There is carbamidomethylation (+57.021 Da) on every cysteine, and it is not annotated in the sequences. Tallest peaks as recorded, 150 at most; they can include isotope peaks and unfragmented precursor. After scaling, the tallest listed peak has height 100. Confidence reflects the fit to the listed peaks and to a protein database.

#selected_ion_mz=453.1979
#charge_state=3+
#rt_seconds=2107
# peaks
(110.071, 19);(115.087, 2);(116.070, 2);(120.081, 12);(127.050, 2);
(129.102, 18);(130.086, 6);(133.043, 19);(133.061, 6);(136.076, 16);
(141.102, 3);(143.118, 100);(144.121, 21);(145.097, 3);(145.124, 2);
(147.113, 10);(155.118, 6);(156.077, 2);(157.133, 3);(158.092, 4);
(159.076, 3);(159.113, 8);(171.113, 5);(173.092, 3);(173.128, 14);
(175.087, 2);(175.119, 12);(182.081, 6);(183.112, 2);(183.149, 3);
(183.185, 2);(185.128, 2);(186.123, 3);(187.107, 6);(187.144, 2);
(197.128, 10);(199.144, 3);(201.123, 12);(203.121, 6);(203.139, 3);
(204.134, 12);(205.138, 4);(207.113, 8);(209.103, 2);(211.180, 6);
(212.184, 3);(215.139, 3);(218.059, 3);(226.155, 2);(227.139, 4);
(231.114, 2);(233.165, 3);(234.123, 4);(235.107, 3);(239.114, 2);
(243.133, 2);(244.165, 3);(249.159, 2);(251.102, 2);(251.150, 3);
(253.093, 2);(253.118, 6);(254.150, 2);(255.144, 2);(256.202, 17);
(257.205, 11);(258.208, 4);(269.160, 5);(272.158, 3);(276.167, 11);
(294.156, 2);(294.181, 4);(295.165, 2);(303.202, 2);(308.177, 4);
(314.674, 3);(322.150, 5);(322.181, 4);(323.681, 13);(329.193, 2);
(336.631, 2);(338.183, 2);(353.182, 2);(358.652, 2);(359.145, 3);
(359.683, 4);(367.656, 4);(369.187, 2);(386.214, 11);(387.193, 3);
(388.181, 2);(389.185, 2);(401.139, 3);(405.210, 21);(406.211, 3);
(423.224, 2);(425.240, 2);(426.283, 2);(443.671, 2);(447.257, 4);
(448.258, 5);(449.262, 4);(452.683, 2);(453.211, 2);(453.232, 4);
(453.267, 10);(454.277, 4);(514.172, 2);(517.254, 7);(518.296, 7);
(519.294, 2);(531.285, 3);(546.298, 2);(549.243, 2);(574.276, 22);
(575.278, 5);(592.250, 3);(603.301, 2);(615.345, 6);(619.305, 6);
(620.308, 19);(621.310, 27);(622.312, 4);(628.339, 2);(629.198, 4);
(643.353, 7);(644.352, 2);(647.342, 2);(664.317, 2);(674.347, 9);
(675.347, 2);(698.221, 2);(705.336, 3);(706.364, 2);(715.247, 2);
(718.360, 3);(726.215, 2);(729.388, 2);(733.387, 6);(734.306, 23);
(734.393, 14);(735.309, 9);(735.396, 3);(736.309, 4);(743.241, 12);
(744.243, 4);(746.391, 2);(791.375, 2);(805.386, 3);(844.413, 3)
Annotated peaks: 175.119 y1, 276.167 y2, 405.210 y3, 518.296 y4, 615.345 y5, 308.177 y5²⁺, 729.388 y6, 844.413 y7, 514.172 b4, 629.198 b5, 743.241 b6, 158.092 y1-NH3, 388.181 y3-NH3, 726.215 b6-NH3, 715.247 a6, 110.071 imm H, 133.043 imm C(cam), 406.211 y3 iso1, 519.294 y4 iso1, 744.243 b6 iso1
Candidate peptides:
#1 DCTHDNPLETR, probable
Modifications: only the fixed ones
Elemental formula: C53H84N18O22S
Theoretical neutral mass: 1356.5728 Da
Precursor error: -0.7 ppm
Intensity explained: 16%
Bond coverage: 7 of 10
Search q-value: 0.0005
From protein: Sodium/potassium-transporting ATPase subunit alpha (ATP1A3, F1MR06)
Precursor neutral mass: 1356.572 Da
Specificity: one end was not made by the enzyme
Residues whose order the peaks leave open: D1-H4

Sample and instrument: The analysed material came from Bos taurus. Recorded for this sample: material: rod outer segment membranes. enzyme=trypsin. Fragmentation was carried out by HCD, with Orbitrap Exploris 480 as the instrument.